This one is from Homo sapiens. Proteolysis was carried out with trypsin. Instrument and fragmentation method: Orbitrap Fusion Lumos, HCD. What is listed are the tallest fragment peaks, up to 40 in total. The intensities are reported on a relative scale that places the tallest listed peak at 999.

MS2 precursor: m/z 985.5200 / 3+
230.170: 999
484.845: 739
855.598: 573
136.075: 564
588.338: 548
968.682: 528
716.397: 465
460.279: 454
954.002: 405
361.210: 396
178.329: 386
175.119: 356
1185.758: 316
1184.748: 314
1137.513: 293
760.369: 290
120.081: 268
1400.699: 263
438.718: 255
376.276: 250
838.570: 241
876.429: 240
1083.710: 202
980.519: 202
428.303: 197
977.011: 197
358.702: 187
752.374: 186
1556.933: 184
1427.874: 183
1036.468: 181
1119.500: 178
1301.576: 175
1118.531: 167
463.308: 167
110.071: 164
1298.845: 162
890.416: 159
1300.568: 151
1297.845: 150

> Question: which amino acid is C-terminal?
It is arginine (R).

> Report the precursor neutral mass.
Neutral mass: 2953.538 Da; formula: (m/z − 1.00728) × 3.

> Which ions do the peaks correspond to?
136.075 = immonium Y; 175.119 = y1; 230.170 = cleaved tag; 361.210 = b1; 428.303 = y5++; 460.279 = b2; 484.845 = y6++; 588.338 = b3; 716.397 = b4; 838.570 = y5-NH3; 855.598 = y5; 876.429 = b5; 968.682 = y6; 1036.468 = b6; 1083.710 = y7; 1119.500 = b7-H2O; 1137.513 = b7; 1184.748 = y8; 1185.758 = y8 isotope; 1297.845 = y9; 1298.845 = y9 isotope; 1300.568 = b8; 1301.576 = b8 isotope

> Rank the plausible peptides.
(+229.16)-MVQQC(+57.02)C(+57.02)TYVEEITDLPIK(+229.16)LR, 99%

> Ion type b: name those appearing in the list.
b1, b2, b3, b4, b5, b6, b7 and b8.

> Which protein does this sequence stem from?
26S proteasome non-ATPase regulatory subunit 12 (PSMD12, O00232), residues 104 to 123.

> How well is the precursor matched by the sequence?
That is an error of -3.4 ppm, since the calculated m/z is 985.5233.

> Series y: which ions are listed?
y1, y5, y6, y7, y8 and y9.